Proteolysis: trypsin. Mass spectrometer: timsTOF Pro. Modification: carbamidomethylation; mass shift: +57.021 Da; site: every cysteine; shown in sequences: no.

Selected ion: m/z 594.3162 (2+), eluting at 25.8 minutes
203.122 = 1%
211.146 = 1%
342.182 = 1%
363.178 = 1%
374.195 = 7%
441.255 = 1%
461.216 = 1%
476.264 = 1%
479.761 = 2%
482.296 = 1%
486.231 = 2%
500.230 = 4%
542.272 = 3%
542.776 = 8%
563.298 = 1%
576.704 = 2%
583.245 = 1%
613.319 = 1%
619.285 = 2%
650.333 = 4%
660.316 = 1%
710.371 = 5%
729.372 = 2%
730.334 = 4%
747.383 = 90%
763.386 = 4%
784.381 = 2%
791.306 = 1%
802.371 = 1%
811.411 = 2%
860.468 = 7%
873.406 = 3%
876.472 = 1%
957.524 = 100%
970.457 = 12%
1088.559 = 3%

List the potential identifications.
VMPLPSSIDTK (confident, 99%)

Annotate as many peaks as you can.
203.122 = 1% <a(2)>
211.146 = 1% <unassigned>
342.182 = 1% <internal MPL>
363.178 = 1% <unassigned>
374.195 = 7% <y(7)^2>
441.255 = 1% <b(4)>
461.216 = 1% <unassigned>
476.264 = 1% <y(4)>
479.761 = 2% <unassigned>
482.296 = 1% <unassigned>
486.231 = 2% <unassigned>
500.230 = 4% <internal PSSID>
542.272 = 3% <unassigned>
542.776 = 8% <unassigned>
563.298 = 1% <y(5)>
576.704 = 2% <unassigned>
583.245 = 1% <unassigned>
613.319 = 1% <unassigned>
619.285 = 2% <unassigned>
650.333 = 4% <y(6)>
660.316 = 1% <unassigned>
710.371 = 5% <unassigned>
729.372 = 2% <y(7)-H2O>
730.334 = 4% <unassigned>
747.383 = 90% <y(7)>
763.386 = 4% <unassigned>
784.381 = 2% <unassigned>
791.306 = 1% <unassigned>
802.371 = 1% <unassigned>
811.411 = 2% <unassigned>
860.468 = 7% <y(8)>
873.406 = 3% <unassigned>
876.472 = 1% <unassigned>
957.524 = 100% <y(9)>
970.457 = 12% <unassigned>
1088.559 = 3% <y(10)>